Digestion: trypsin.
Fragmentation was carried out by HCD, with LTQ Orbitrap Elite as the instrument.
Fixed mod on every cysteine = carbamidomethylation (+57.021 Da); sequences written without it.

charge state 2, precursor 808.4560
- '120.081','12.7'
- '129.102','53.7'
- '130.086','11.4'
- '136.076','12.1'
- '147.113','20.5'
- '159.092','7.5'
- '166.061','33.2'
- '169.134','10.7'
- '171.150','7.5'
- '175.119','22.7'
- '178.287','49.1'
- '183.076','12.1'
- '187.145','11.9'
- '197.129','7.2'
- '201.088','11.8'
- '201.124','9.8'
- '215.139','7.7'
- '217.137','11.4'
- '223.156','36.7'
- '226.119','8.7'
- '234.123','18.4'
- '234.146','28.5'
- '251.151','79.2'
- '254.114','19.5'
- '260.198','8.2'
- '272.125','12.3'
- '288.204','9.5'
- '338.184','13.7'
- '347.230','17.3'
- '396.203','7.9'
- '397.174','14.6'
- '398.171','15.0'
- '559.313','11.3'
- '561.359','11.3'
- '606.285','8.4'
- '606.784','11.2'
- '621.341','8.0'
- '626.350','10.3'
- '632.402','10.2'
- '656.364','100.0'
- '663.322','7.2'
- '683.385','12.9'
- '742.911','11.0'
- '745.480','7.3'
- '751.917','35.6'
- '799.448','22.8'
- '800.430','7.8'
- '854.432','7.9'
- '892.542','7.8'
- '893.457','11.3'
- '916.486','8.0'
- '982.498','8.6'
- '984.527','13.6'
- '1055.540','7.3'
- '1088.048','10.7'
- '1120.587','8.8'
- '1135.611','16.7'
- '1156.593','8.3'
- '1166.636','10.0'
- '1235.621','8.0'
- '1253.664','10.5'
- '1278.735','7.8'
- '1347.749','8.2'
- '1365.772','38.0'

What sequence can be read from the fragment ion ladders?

A neutral mass of 1614.897 Da follows from the precursor at m/z 808.4560 with charge 2+.

Series: y; read from: C-terminus; start: water plus a proton (19.018):
y1 147.113: +128.095 = K
y2 234.146: +87.033 = S
y3 347.230: +113.084 = L/I
y5 561.359: +214.129 = a gap (could be L/I + T, in either order)
y6 632.402: +71.043 = A
y7 745.480: +113.078 = L/I
y8 892.542: +147.062 = F
y ion 1278.735: +386.193 = a gap of unknown composition
y ion 1365.772: +87.037 = S
Difference between MH+ and the last y ion: 250.13 = a gap (could be H + L/I, in either order)

b ladder, starting at 1.007 for a proton, read from the N-terminus:
b2 251.151: +250.144 = a gap (could be H + L/I, in either order)
b3 338.184: +87.033 = S
b ion 984.527: +646.343 = a gap of unknown composition
b ion 1156.593: +172.066 = a gap (could be A + T, or D + G, in either order)

Between the cleavages of b 1156.593 and y 561.359, by the precursor mass: 101.04 = T
Between the cleavages of b 1156.593 and y 347.230, by the precursor mass: 113.09 = L/I

Partial sequence: <gap 250.144>S<gap 386.193>FLATLLSK. I and L are not distinguished.

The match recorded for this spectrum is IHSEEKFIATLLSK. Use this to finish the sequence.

IH weighs 250.143, for the gap of 250.144.
EEK weighs 386.180, for the gap of 386.193.
Calculated mass 1614.898 Da; observed 1614.897 Da.

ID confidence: 0.99
Marked peaks:
b2	251.15
y1-H2O	129.10
y12	1365.77
a2	223.16
y13 2+	751.92
y2	234.15
prec-H2O 2+	799.45
y1	147.11
y3	347.23
b3	338.18
b8	984.53
y12 2+	683.39
immonium F	120.08
TL-CO internal	187.15
y1-NH3	130.09
y5	561.36
y13-H2O 2+	742.91
b11-H2O 2+	626.35
y6	632.40
LS internal	201.12
b10	1156.59
y12-H2O	1347.75
y11	1278.74
y8	892.54
TL internal	215.14
b9	1055.54
y7	745.48
TL-H2O internal	197.13